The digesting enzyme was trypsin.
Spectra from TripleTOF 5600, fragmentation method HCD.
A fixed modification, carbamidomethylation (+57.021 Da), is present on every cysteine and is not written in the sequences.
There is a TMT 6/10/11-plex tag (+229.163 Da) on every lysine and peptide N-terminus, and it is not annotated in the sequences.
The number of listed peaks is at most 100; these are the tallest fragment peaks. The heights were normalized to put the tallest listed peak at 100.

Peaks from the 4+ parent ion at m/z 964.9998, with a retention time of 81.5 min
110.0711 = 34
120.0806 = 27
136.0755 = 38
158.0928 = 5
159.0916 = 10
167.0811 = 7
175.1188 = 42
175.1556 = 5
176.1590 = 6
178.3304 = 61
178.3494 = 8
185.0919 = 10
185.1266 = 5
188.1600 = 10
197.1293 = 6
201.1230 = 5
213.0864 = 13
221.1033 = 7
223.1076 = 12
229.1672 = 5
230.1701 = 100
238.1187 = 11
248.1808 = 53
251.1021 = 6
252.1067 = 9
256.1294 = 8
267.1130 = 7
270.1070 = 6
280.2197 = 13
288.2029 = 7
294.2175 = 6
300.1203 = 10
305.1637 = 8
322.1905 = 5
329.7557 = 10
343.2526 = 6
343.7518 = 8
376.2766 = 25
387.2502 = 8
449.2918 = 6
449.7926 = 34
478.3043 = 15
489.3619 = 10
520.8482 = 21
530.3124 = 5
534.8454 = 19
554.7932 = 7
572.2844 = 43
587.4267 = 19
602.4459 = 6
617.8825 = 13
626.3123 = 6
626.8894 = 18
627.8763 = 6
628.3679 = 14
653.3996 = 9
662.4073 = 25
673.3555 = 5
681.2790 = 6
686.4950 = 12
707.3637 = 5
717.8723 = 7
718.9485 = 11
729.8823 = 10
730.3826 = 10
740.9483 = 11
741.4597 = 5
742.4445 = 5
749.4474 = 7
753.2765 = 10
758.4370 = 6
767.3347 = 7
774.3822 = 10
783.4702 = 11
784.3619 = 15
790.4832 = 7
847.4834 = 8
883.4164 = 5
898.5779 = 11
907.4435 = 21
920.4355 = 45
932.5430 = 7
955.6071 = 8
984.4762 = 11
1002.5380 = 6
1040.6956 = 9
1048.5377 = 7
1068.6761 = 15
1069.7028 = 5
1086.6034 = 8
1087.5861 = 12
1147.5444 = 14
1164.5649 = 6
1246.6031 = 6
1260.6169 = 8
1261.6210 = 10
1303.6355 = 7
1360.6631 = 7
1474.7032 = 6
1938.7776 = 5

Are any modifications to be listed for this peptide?
Yes. To report: oxidation on M15.

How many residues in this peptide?
The peptide has 29 residues.

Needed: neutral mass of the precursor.
In daltons, 3855.970, from (m/z − 1.00728) × 4.

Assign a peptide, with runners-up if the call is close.
KVPDGLPSALEQLYM(+15.99)EHNNVYTVPDSYFR
Confidence: 99%

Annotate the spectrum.
y_1 +R (175.1188), y_2 +F (322.1905), y_4 +SY (572.2844), y_6 +PD (784.3619), y_8 +TV (984.4762), y_9 +Y (1147.5444), y_10 +V (1246.6031), y_11 +N (1360.6631), y_12 +N (1474.7032), b_1 +K (587.4267), b_1++ (294.2175), b_2 +V (686.4950), b_2++ (343.7518), b_4 +PD (898.5779), b_4++ (449.7926), b_5 +G (955.6071), b_5++ (478.3043), b_6 +L (1068.6761), b_6++ (534.8454), b_8++ +PS (626.8894), b_9++ +A (662.4073), b_10++ +L (718.9485), b_11++ +E (783.4702), y_1-NH3 (158.0928), y_2-NH3 (305.1637), y_6-NH3 (767.3347), b_8-H2O++ (617.8825), b_9-H2O++ (653.3996), a_6 (1040.6956), internal PSA-H2O (238.1187), internal PSA (256.1294), internal PDG (270.1070), internal PDS (300.1203), internal PSALEQ (626.3123), imm H (110.0711), imm F (120.0806), imm Y (136.0755), cleaved tag (230.1701)

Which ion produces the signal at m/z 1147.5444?
The peak at m/z 1147.5444 belongs to y_9, i.e. the last 9 residues (YTVPDSYFR), charge 1+.

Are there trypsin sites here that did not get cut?
1 found, after K1.